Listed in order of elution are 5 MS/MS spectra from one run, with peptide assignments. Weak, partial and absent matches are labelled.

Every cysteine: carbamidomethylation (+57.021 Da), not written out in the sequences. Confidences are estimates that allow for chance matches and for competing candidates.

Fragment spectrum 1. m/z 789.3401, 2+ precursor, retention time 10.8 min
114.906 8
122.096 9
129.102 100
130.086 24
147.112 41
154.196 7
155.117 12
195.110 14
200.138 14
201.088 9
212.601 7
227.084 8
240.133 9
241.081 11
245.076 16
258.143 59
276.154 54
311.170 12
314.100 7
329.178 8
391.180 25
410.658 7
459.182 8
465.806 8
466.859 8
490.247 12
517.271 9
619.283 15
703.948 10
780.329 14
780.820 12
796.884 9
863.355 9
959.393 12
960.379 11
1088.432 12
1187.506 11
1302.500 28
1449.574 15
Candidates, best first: unknown

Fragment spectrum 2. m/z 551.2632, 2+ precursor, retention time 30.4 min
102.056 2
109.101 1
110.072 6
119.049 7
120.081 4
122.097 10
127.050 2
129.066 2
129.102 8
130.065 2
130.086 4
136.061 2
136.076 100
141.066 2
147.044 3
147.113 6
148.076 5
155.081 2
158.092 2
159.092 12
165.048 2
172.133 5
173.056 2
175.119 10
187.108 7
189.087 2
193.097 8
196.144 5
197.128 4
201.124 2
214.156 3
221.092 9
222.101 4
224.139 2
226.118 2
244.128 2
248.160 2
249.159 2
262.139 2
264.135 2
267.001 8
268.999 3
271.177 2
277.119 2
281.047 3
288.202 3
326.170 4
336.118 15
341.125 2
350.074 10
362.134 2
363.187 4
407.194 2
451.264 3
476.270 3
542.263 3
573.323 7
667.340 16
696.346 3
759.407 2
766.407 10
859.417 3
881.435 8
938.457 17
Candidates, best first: unidentified

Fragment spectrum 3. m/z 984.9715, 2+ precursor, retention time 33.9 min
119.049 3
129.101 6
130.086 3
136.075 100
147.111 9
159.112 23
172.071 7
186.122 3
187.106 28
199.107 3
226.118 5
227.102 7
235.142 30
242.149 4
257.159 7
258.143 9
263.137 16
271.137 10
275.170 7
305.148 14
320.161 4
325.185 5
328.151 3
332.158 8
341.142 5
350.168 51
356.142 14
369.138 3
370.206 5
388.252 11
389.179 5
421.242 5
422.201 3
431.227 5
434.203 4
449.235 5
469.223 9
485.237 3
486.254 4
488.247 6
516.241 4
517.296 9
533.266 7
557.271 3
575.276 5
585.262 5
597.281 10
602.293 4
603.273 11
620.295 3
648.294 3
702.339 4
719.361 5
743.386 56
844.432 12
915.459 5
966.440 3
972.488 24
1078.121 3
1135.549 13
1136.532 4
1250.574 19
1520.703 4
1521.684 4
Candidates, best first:
- SVYVGNVDYGATPEELKQ	99%
Mass error: -9.7 ppm; Bonds covered: 13 of 17
Fragment ions:
* 275.170 = y2
* 388.252 = y3
* 517.296 = y4
* 743.386 = y6
* 844.432 = y7
* 915.459 = y8
* 972.488 = y9
* 1135.549 = y10
* 1250.574 = y11
* 1520.703 = y14
* 187.106 = b2
* 350.168 = b3
* 449.235 = b4
* 620.295 = b6
* 719.361 = b7
* 257.159 = y2-H2O
* 258.143 = y2-NH3
* 332.158 = b3-H2O
* 431.227 = b4-H2O
* 488.247 = b5-H2O
* 602.293 = b6-H2O
* 603.273 = b6-NH3
* 702.339 = b7-NH3
* 159.112 = a2
* 421.242 = a4
* 172.071 = int GN
* 199.107 = int TP
* 227.102 = int PE
* 235.142 = int VY-CO
* 263.137 = int VY
* 271.137 = int VGN
* 356.142 = int PEE
* 370.206 = int VGNV
* 469.223 = int PEEL
* 136.075 = Y immonium

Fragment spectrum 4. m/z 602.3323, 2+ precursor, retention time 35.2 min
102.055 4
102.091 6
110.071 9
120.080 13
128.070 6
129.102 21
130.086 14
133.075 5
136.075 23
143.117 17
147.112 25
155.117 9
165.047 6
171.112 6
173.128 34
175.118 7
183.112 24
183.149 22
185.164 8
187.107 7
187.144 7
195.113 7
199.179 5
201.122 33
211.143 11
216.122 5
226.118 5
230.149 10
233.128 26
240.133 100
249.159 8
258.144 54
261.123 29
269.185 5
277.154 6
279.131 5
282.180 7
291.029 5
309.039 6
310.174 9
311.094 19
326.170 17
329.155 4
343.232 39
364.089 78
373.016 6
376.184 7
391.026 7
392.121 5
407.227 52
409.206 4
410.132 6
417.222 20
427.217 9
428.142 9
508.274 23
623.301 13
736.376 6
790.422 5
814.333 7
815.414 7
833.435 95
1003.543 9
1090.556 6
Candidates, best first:
- LSGLPIDTP(+15.99)FK	65%
- something unlisted	35%
Fragment ions:
* 147.112 = y1
* 407.227 = y3
* 508.274 = y4
* 623.301 = y5
* 833.435 = y7
* 417.222 = y7++
* 1003.543 = y9
* 201.122 = b2
* 258.144 = b3
* 129.102 = y1-H2O
* 130.086 = y1-NH3
* 277.154 = y2-NH3
* 183.112 = b2-H2O
* 240.133 = b3-H2O
* 173.128 = a2
* 230.149 = a3
* 143.117 = int GL-CO
* 171.112 = int GL
* 183.149 = int LP-CO
* 211.143 = int LP
* 233.128 = int P(+15.99)F-CO
* 261.123 = int P(+15.99)F
* 326.170 = int PID
* 427.217 = int PIDT
* 120.080 = F immonium

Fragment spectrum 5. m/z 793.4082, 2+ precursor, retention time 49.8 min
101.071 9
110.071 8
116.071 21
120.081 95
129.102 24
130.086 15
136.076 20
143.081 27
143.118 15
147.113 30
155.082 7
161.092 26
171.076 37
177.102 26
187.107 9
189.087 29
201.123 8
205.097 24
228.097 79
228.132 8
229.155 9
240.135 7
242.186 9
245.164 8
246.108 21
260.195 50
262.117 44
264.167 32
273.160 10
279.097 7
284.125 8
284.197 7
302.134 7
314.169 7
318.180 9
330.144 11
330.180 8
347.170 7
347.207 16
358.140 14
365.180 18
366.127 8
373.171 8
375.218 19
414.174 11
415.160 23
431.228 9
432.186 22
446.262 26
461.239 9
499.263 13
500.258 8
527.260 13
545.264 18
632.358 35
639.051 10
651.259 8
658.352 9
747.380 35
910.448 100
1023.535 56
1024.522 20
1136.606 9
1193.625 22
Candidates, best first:
- STGFGLIYN(+0.98)SVADLK	99%
Mass error: -1.1 ppm; Bonds covered: 12 of 14
Fragment ions:
* 147.113 = y1
* 260.195 = y2
* 375.218 = y3
* 446.262 = y4
* 632.358 = y6
* 747.380 = y7
* 910.448 = y8
* 1023.535 = y9
* 1136.606 = y10
* 1193.625 = y11
* 189.087 = b2
* 246.108 = b3
* 129.102 = y1-H2O
* 130.086 = y1-NH3
* 242.186 = y2-H2O
* 171.076 = b2-H2O
* 228.097 = b3-H2O
* 432.186 = b5-H2O
* 545.264 = b6-H2O
* 658.352 = b7-H2O
* 161.092 = a2
* 177.102 = int GF-CO
* 187.107 = int SV
* 205.097 = int GF
* 262.117 = int GFG
* 279.097 = int YN(+0.98)
* 284.125 = int N(+0.98)SV-H2O
* 284.197 = int GLI
* 302.134 = int N(+0.98)SV
* 318.180 = int FGL
* 366.127 = int YN(+0.98)S
* 373.171 = int N(+0.98)SVA
* 120.081 = F immonium
* 136.076 = Y immonium

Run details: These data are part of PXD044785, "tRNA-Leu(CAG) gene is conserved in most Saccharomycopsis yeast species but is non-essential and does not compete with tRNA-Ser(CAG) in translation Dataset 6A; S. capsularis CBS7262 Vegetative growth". The sample was sourced from Saccharomycopsis capsularis. Recorded for this sample: strain: CBS7262; material: cells; time: vegetative growth, 3 days; medium: YPD agar. Peptides were generated by digestion with trypsin. Measured on Q Exactive (HCD).